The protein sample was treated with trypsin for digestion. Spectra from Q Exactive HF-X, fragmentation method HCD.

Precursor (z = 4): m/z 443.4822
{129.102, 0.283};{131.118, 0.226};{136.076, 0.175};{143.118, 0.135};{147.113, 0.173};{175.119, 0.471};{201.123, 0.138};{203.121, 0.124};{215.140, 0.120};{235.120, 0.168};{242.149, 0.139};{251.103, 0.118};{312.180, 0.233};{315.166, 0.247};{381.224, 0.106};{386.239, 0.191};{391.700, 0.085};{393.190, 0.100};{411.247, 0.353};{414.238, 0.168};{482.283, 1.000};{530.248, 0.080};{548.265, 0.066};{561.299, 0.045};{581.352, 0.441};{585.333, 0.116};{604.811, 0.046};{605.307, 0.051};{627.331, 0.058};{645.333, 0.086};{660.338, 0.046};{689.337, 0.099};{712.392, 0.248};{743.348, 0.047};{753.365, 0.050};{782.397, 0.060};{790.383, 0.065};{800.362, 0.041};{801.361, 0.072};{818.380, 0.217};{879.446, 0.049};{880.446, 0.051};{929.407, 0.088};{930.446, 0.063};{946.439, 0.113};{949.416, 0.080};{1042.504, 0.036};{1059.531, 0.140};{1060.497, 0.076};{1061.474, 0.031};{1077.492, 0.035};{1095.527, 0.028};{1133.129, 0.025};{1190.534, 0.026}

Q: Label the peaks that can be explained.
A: 175.12 [y1], 312.18 [y2], 411.25 [y3], 482.28 [y4], 581.35 [y5], 712.39 [y6], 242.15 [b2], 1059.53 [b9], 880.45 [y8-H2O], 1042.50 [b9-NH3], 790.38 [b14-NH3^2]

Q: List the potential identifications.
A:
#1 LQFRDVNGEMVAVHR	99%

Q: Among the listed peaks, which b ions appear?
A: b2 and b9.